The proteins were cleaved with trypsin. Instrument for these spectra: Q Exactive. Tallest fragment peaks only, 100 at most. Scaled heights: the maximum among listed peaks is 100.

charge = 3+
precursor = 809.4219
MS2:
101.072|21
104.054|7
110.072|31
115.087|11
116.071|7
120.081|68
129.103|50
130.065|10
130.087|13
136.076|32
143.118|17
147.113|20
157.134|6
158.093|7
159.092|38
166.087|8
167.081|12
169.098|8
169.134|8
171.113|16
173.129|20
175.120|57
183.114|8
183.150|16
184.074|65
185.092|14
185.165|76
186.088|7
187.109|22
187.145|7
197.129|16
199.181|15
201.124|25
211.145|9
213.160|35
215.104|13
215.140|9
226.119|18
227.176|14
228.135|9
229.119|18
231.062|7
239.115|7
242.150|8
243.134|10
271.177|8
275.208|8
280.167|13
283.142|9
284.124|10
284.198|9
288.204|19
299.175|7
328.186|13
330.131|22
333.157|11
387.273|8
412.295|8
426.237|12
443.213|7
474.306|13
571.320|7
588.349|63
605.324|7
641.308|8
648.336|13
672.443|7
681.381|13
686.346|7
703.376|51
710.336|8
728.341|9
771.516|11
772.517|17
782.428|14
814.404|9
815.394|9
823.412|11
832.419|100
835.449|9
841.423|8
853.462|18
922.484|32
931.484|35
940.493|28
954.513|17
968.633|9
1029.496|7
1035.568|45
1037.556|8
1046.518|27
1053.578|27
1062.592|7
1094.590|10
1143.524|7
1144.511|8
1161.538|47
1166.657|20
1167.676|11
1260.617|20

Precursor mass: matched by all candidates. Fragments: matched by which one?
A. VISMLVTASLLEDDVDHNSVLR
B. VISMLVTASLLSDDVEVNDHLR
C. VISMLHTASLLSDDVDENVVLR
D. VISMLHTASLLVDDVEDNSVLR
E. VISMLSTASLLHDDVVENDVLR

D, sequence VISMLHTASLLVDDVEDNSVLR. b and y ions matched to peaks: 6 for A, 3 for B, 11 for C, 18 for D and 4 for E.

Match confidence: 99%
Peak labels: 104.054 M immonium, 110.072 H immonium, 158.093 y1-NH3, 169.098 internal SV-H2O, 173.129 internal IS-CO, 175.120 y1, 183.114 internal IS-H2O, 185.165 a2, 187.109 internal SV, 199.181 internal LL-CO, 201.124 internal IS, 213.160 b2, 215.104 internal VD, 227.176 internal LL, 229.119 internal VE, 231.062 internal DD, 239.115 internal HT, 271.177 y2-NH3, 288.204 y2, 328.186 internal LVD, 330.131 internal VDD, 387.273 y3, 443.213 internal LVDD, 474.306 y4, 571.320 y5-NH3, 588.349 y5, 681.381 b6, 686.346 y6-NH3, 703.376 y6, 782.428 b7, 814.404 y7-H2O, 815.394 y7-NH3, 832.419 y7, 835.449 b8-H2O, 853.462 b8, 922.484 b9-H2O, 931.484 y8, 940.493 b9, 1029.496 y9-NH3, 1035.568 b10-H2O, 1046.518 y9, 1053.578 b10, 1143.524 y10-H2O, 1144.511 y10-NH3, 1161.538 y10, 1166.657 b11, 1260.617 y11